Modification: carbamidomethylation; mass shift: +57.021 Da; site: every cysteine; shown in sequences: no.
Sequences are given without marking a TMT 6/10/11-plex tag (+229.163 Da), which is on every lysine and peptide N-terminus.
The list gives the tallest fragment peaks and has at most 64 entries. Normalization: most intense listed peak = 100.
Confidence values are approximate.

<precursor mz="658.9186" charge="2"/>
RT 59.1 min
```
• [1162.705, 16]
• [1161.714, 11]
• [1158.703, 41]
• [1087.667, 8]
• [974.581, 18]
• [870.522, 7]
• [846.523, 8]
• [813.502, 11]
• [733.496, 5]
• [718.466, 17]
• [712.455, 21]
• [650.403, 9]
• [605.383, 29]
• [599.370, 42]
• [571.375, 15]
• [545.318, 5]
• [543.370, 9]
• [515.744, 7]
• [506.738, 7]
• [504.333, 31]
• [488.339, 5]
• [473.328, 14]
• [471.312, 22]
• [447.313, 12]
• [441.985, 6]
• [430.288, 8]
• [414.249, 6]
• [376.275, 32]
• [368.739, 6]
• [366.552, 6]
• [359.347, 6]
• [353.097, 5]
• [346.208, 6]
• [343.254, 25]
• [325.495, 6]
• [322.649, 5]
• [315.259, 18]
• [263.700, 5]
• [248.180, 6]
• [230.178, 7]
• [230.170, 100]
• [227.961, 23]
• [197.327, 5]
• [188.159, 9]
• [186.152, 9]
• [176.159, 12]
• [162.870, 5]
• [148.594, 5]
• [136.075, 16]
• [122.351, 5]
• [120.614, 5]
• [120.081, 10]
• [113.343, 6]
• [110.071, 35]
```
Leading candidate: LQQLTGAK, 90%
Modifications: only the fixed ones; Molecular formula: C53[13C]8H107N13[15N]2O16; Monoisotopic mass: 1315.8229 Da; Mass error: -0.2 ppm; Backbone bonds with an ion: 7 of 7; Precursor neutral mass: 1315.823 Da; Residues the ladder does not order: none
Peak assignments: 230.170 whole tag | 315.259 a1 | 343.254 b1 | 376.275 y1 | 430.288 y2-NH3 | 447.313 y2 | 471.312 b2 | 504.333 y3 | 571.375 a3 | 599.370 b3 | 605.383 y4 | 650.403 precursor-NH3^2+ | 712.455 b4 | 718.466 y5 | 813.502 b5 | 846.523 y6 | 870.522 b6 | 974.581 y7

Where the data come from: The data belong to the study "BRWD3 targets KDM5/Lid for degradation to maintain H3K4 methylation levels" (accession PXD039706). The biological source of the sample is Drosophila melanogaster. Peptides were produced with trypsin as the protease. For these measurements the instrument was Orbitrap Fusion and fragmentation was done by HCD.